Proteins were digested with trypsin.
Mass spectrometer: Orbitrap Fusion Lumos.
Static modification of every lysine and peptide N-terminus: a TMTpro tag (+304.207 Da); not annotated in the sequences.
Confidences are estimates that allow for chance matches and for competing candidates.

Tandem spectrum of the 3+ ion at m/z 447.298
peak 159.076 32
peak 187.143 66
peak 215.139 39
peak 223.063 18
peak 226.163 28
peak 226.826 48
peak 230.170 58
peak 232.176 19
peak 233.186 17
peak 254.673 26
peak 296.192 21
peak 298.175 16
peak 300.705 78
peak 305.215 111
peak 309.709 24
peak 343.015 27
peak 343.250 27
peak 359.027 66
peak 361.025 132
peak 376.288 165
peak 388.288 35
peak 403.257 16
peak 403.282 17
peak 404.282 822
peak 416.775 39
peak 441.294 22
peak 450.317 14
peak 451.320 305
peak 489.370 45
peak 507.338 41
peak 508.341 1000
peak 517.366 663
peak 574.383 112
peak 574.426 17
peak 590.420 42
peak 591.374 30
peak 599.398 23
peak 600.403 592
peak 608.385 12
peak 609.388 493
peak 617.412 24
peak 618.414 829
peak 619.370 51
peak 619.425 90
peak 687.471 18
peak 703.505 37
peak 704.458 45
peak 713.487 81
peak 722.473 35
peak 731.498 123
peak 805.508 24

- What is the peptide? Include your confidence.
  1. VITLTGK [very strong]

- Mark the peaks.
  508.341  y2+
618.414  b3+
404.282  b1+
517.366  b2+
600.403  b3-H2O+
609.388  y3+
451.320  y1+
376.288  a1+
731.498  b4+
305.215  intact tag
713.487  b4-H2O+
187.143  internal IT-CO
489.370  a2+
704.458  y4-H2O+
590.420  a3+
215.139  internal IT
703.505  a4+
722.473  y4+
159.076  internal TG
591.374  y3-H2O+
226.163  y1++
254.673  y2++
805.508  y5-H2O+
441.294  precursor-H2O+++
296.192  y3-H2O++
403.257  y5-H2O++

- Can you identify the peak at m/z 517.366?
  The ion b2+ gives the peak at m/z 517.366; it corresponds to the first 2 residues (VI), charge 1+.

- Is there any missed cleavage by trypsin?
  No, none.